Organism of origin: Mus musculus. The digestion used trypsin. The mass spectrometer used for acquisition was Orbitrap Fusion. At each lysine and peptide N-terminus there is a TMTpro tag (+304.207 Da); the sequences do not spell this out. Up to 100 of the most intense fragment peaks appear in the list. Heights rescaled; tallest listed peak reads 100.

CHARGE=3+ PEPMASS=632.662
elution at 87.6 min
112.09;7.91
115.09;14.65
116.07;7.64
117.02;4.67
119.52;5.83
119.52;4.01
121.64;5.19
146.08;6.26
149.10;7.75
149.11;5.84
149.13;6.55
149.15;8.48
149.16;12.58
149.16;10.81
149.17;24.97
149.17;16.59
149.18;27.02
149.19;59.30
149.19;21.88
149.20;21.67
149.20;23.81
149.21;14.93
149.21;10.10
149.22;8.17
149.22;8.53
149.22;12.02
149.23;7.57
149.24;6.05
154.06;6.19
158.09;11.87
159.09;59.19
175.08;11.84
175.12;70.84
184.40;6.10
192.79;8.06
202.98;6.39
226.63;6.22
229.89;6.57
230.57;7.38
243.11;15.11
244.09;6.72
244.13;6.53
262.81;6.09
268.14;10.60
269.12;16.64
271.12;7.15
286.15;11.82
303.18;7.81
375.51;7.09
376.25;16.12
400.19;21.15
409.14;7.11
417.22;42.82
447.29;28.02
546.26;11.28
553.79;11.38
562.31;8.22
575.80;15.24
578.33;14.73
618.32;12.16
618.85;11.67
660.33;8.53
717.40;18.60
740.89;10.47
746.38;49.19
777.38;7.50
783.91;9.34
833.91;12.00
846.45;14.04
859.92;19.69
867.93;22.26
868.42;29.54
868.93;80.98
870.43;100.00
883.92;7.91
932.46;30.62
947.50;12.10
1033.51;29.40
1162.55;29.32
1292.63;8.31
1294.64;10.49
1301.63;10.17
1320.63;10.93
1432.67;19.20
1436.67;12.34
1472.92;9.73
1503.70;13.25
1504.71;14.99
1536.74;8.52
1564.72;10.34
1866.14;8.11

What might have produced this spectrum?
{"AAMRETWLSENQR": "99%"}

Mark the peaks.
112.09 immonium R-NH3 | 158.09 y1-NH3 | 159.09 immonium W | 175.12 y1 | 286.15 y2-NH3 | 303.18 y2 | 376.25 b1 | 400.19 y3-NH3 | 417.22 y3 | 447.29 b2 | 546.26 y4 | 575.80 b7++ | 578.33 b3 | 717.40 b4-NH3 | 746.38 y6 | 846.45 b5-NH3 | 932.46 y7 | 947.50 b6-NH3 | 1033.51 y8 | 1162.55 y9 | 1301.63 y10-NH3 | 1432.67 y11-NH3 | 1503.70 y12-NH3 | 1504.71 y12-NH3 iso1

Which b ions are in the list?
b1, b2, b3 and b7.